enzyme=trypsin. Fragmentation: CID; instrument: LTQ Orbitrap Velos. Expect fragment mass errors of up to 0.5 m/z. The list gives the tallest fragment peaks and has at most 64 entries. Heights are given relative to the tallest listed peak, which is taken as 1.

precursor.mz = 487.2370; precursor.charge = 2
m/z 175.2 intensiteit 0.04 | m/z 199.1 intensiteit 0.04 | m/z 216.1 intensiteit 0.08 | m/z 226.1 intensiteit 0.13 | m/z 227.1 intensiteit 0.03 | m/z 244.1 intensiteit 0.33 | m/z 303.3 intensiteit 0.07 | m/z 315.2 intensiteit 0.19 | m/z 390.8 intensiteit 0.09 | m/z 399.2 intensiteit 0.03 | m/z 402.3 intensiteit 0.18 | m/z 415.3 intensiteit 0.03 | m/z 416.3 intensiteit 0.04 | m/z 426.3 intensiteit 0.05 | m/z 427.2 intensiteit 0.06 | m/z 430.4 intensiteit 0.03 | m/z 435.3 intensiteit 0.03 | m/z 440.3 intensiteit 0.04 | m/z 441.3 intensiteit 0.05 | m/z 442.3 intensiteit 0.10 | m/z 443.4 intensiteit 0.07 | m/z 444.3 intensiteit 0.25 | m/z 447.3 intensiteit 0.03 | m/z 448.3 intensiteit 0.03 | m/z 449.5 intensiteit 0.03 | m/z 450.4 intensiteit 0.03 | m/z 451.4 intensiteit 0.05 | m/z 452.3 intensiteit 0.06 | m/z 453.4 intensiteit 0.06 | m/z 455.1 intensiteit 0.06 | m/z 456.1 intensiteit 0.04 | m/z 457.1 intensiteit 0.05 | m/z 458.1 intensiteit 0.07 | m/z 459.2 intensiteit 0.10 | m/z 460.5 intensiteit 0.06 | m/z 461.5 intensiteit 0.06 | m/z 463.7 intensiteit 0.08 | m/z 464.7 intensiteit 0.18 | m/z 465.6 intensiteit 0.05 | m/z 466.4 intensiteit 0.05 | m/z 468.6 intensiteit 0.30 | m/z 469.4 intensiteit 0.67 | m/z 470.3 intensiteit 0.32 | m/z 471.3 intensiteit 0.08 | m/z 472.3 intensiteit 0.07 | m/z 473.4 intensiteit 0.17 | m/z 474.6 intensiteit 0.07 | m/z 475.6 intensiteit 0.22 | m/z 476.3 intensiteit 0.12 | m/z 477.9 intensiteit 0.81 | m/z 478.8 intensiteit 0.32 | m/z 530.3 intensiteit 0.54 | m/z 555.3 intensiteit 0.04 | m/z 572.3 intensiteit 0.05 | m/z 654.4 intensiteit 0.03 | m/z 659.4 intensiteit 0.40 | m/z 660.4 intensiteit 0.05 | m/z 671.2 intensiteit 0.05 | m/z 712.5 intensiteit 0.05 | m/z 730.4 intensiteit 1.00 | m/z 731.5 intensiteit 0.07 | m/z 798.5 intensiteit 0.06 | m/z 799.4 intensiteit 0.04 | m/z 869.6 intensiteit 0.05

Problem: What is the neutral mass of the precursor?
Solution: Multiplying (m/z − 1.00728) by 2 gives a neutral mass of 972.459 Da.

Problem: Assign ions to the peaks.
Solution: 175.2 -> y_1, 303.3 -> y_2, 402.3 -> y_3, 473.4 -> y_4, 530.3 -> y_5, 659.4 -> y_6, 730.4 -> y_7, 244.1 -> b_2, 315.2 -> b_3, 444.3 -> b_4, 572.3 -> b_6, 671.2 -> b_7, 799.4 -> b_8, 712.5 -> y_7-18, 226.1 -> b_2-18, 427.2 -> b_4-17, 555.3 -> b_6-17, 654.4 -> b_7-17, 216.1 -> a_2, 477.9 -> p-18^2, 660.4 -> y_6 iso1, 731.5 -> y_7 iso1

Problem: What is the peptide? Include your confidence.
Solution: NEAEGAVQR
Estimated confidence: 99%